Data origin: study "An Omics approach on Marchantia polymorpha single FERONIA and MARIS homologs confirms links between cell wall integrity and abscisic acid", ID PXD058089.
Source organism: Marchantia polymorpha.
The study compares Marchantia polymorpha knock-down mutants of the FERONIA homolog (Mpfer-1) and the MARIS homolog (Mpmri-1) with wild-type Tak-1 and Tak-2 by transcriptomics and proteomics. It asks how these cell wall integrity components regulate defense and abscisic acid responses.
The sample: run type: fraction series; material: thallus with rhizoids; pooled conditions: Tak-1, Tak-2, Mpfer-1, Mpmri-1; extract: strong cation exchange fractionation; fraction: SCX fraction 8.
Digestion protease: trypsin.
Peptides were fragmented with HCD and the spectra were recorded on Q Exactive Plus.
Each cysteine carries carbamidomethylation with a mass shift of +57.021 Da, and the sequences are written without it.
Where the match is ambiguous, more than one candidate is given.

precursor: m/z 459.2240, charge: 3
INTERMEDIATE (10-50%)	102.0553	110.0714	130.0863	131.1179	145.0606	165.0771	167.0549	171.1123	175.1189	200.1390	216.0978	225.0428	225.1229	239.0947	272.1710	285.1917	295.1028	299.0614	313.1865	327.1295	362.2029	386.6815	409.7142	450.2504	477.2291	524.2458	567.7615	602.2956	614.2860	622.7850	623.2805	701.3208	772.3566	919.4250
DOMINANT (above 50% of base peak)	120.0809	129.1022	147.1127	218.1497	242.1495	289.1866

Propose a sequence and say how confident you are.
IQSGAFASHDAGSK [0.99]

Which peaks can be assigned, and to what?
110.07 [imm. H], 120.08 [imm. F], 129.10 [y1-H2O], 130.09 [y1-NH3], 145.06 [int SG], 147.11 [y1], 216.10 [int QS], 225.12 [b2-NH3], 242.15 [b2], 362.20 [y4], 386.68 [y8^2], 477.23 [y5], 524.25 [y11^2], 567.76 [y12^2], 614.29 [y6], 622.79 [y13-H2O^2], 623.28 [y13-NH3^2], 701.32 [y7], 772.36 [y8], 919.43 [y9]

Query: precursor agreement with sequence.
m/z calculated: 459.2249. Resulting error: -1.9 ppm.

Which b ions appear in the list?
b2.